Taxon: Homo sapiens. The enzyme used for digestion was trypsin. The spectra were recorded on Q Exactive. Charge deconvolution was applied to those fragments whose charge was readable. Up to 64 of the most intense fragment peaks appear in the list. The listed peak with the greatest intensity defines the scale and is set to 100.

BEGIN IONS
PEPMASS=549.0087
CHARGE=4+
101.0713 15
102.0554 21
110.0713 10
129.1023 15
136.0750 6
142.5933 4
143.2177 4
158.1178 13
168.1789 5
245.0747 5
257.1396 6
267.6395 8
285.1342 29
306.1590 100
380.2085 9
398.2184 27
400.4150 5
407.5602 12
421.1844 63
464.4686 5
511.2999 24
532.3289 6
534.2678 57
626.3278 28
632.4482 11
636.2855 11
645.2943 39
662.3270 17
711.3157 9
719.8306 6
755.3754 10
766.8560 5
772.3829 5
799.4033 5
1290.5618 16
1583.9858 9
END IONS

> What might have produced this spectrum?
HFILDEC(cam)DKMLEQLDMR
Match probability: 99%
Lower-ranked matches: none

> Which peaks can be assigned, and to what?
y2+ 306.1590, y3+ 421.1844, y4+ 534.2678, y4++ 267.6395, y5+ 662.3270, y11++ 719.8306, b2+ 285.1342, b3+ 398.2184, b4+ 511.2999, b5+ 626.3278, b6+ 755.3754, b10++ 645.2943, y11-NH3++ 711.3157, b3-H2O+ 380.2085, b10-H2O++ 636.2855, a2+ 257.1396, internal DE 245.0747, Imm-Q 101.0713, Imm-E 102.0554, Imm-H 110.0713

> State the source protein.
Spliceosome RNA helicase DDX39B (DDX39B, Q13838), residues 192 to 208.

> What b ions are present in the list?
b2, b3, b4, b5, b6 and b10.